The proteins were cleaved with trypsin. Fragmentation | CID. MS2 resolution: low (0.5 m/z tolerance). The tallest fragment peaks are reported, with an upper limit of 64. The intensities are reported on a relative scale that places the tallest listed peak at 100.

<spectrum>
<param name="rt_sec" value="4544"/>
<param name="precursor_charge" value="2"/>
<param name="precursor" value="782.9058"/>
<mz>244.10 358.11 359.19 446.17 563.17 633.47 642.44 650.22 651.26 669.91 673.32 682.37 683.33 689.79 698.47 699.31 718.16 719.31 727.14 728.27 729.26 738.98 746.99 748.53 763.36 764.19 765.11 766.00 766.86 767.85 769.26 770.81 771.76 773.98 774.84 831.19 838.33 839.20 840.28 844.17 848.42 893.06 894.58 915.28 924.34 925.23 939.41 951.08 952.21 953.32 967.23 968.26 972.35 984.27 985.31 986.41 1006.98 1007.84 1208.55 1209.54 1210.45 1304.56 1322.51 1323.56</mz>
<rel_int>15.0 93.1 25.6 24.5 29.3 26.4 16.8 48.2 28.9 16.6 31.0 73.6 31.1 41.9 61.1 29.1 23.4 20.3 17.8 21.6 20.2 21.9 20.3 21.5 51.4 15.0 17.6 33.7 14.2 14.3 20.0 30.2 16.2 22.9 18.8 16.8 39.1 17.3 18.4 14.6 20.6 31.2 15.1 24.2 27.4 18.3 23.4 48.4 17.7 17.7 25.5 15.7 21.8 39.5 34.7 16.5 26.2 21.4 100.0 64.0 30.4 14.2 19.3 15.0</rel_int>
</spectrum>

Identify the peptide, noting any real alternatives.
LLEELEGMGFSIAR
Assignment confidence: high

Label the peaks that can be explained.
y11 = 1209.54, y6 = 650.22, y8 = 838.33, y11 iso1 = 1210.45, y9 = 967.23, y4 = 446.17, b8 = 915.28, precursor-H2O(2+) = 773.98, b9 = 972.35, b6 = 727.14, y8 iso1 = 839.20, y12(2+) = 669.91, y9 iso1 = 968.26

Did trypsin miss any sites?
None present.

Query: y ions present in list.
y4, y6, y8, y9, y11 and y12.

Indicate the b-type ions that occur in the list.
b6, b8 and b9.